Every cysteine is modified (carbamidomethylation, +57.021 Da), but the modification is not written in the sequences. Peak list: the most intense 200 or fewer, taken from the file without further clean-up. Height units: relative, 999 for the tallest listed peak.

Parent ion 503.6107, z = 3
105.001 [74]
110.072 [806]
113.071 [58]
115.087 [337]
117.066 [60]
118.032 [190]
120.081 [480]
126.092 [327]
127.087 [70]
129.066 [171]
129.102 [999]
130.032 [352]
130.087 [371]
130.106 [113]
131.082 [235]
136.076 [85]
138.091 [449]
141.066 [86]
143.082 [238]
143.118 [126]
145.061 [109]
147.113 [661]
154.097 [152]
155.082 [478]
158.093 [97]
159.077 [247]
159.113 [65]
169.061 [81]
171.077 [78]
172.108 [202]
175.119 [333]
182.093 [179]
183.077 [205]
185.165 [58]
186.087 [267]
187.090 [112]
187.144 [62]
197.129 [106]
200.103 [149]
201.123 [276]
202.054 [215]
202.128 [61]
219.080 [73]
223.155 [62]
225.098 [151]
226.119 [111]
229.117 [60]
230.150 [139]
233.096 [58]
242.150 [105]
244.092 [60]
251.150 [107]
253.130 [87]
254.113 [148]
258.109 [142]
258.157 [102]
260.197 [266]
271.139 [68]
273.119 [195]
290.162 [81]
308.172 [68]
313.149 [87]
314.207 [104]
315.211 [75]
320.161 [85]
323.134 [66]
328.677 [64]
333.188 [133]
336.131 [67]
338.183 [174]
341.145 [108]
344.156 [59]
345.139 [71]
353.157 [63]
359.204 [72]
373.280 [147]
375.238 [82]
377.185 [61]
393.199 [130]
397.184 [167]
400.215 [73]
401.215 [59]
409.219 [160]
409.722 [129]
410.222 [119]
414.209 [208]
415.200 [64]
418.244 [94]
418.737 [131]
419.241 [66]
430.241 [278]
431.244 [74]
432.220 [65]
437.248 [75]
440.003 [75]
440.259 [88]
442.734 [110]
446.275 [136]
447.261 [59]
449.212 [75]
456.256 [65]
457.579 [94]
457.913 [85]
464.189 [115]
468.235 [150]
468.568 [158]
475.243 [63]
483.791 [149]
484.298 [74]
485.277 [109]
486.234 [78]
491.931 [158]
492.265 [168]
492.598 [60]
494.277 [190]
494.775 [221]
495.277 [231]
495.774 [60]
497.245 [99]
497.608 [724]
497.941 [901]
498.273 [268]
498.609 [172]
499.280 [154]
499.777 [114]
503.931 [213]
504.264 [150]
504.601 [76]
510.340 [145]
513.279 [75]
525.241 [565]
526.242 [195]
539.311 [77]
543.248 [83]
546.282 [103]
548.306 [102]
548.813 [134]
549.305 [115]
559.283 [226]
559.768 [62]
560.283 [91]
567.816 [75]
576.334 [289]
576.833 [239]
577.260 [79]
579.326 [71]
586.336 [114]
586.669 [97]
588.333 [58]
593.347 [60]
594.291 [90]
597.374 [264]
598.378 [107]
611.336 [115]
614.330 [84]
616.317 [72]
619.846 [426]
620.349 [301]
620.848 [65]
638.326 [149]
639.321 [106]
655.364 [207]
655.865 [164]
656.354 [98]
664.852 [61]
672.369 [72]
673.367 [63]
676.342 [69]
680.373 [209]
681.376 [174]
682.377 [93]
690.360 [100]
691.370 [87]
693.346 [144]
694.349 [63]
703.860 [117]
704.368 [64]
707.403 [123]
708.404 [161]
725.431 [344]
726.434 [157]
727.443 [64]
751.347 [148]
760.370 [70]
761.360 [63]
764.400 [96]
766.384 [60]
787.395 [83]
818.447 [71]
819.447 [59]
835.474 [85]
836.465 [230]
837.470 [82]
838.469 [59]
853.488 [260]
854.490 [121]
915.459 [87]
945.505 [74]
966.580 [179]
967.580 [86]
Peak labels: 129.102 y1-H2O, 497.941 parent-NH3 3+, 110.072 imm(H), 497.608 parent-H2O 3+, 147.113 y1, 525.241 b6-H2O, 619.846 y11 2+, 130.087 y1-NH3, 725.431 y6, 115.087 int AA-CO, 620.349 y11 2+ 13C, 576.334 y10 2+, 498.273 parent-NH3 3+ 13C, 186.087 int GQ, 260.197 y2, 597.374 y5, 853.488 y7, 159.077 int AS, 576.833 y10 2+ 13C, 143.082 int AA, 131.082 int AS-CO, 836.465 y7-NH3, 655.364 y12 2+, 183.077 b2-NH3, 172.108 a2, 273.119 int SGQ, 526.242 b6-H2O 13C, 182.093 b2-H2O, 966.580 y8, 338.183 int SHL, 498.609 parent-NH3 3+ 13C2, 397.184 b5-H2O, 655.865 y12 2+ 13C, 708.404 y6-NH3, 726.434 y6 13C, 225.098 int SH, 200.103 b2, 483.791 y8 2+, 638.326 b7-H2O, 254.113 b3-NH3, 373.280 y3, 510.340 y4, 418.737 y7-NH3 2+, 854.490 y7 13C, 611.336 y11-NH3 2+, 130.106 y1-H2O 13C, 145.061 int SG, 341.145 b4-NH3, 251.150 int HL, 598.378 y5 13C, 242.150 int QL, 158.093 int GQ-CO, 418.244 y7-H2O 2+, 253.130 b3-H2O, 141.066 int AS-H2O, 967.580 y8 13C, 835.474 y7-H2O, 543.248 b6, 837.470 y7-NH3 13C, 539.311 y9-NH3 2+, 437.248 y12 3+, 567.816 y10-NH3 2+, 616.317 b12-H2O 2+, 271.139 b3, 419.241 y7-NH3 2+ 13C, 620.848 y11 2+ 13C2, 727.443 y6 13C2, 353.157 int QSH, 187.144 y3 2+, 559.768 b11-H2O 2+, 223.155 int HL-CO, 766.384 b8-H2O, 117.066 int SG-CO, 344.156 int QQS, 838.469 y7-NH3 13C2
Peptide call: QAASGQLQQSHLLK
Match confidence: confident, 99%
Alternatives: none in contention
Theoretical neutral mass: 1507.8107 Da
Explained intensity: 51%
Cleavages seen: 11 of 13
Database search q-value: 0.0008
Observed mass: 1507.810 Da
Order not shown by the fragments: Q1-A2, G5-Q6

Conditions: Conditions of this sample: method: data-dependent acquisition. Proteins were subjected to digestion with trypsin. Fragmentation mode: HCD.